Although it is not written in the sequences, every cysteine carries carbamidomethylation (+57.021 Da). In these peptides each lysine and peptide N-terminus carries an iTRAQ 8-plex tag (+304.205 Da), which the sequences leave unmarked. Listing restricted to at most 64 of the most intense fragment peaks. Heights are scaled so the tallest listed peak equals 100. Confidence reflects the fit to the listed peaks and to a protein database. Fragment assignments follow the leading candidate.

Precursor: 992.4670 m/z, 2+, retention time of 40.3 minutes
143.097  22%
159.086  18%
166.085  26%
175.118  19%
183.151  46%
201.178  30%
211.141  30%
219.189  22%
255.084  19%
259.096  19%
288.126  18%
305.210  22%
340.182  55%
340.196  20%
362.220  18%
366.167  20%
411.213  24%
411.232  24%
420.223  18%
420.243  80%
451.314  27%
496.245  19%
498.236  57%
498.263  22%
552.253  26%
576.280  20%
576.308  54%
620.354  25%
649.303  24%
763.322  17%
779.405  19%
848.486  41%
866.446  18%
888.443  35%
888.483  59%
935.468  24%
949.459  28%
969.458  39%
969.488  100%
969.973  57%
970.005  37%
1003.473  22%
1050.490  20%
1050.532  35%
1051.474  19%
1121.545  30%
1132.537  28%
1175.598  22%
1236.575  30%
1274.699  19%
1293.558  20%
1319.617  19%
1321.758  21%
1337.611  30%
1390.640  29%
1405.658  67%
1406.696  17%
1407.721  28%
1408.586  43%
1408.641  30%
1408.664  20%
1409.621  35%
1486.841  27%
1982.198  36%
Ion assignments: y1 +F = 166.085, y3 +EA = 366.167, y5 +PI = 576.308, b4 = 649.303, b7 +NWT = 1050.490, b8 +A = 1121.545, b9 +D = 1236.575, b10 +T = 1337.611, b11 +A = 1408.641, b10-H2O = 1319.617, b11-H2O = 1390.640
Shortlist: {"GDGDNWTADTAPIEAF": 0.60}

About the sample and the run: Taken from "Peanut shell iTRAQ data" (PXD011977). The sample derives from Arachis hypogaea. Recorded for this sample: run type: fraction series; material: shell; extract: high-pH reversed-phase peptide fraction; itraq channels: mixed treatment conditions. Protease used: trypsin. Mass spectrometer used: TripleTOF 5600.